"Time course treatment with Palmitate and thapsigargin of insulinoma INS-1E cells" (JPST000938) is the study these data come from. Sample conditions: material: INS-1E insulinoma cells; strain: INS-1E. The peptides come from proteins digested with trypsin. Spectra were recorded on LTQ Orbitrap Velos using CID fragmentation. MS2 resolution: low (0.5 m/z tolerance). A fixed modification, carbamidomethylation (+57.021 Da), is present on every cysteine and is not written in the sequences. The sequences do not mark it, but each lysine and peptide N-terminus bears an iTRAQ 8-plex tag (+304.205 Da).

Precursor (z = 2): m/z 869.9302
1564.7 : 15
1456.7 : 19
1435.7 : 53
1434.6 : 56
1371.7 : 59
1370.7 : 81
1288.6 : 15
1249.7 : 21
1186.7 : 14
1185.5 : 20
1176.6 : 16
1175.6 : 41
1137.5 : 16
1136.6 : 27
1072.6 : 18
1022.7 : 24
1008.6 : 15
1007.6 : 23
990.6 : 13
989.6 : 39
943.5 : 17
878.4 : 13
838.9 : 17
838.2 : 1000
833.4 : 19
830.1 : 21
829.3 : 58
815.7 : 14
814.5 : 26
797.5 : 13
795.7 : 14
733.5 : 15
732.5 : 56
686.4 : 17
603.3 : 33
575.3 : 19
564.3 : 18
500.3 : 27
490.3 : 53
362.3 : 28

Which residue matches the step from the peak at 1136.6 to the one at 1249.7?
That is a gap of 113.1, so it matches leucine or isoleucine (L/I) (residue mass 113.1).

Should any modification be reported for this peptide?
Yes, the peptide carries oxidation on M10.

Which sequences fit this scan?
GQIEEQGELM(+15.99)ER
Reliability: firm, 99%

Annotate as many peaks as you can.
y8 at 1007.6, y9 at 1136.6, y10 at 1249.7, b1 at 362.3, b2 at 490.3, b3 at 603.3, b4 at 732.5, b6 at 989.6, b8 at 1175.6, b4 isotope at 733.5, b6 isotope at 990.6, y8 isotope at 1008.6, y9 isotope at 1137.5, b8 isotope at 1176.6

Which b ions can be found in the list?
b1, b2, b3, b4, b6 and b8.

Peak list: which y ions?
y8, y9 and y10.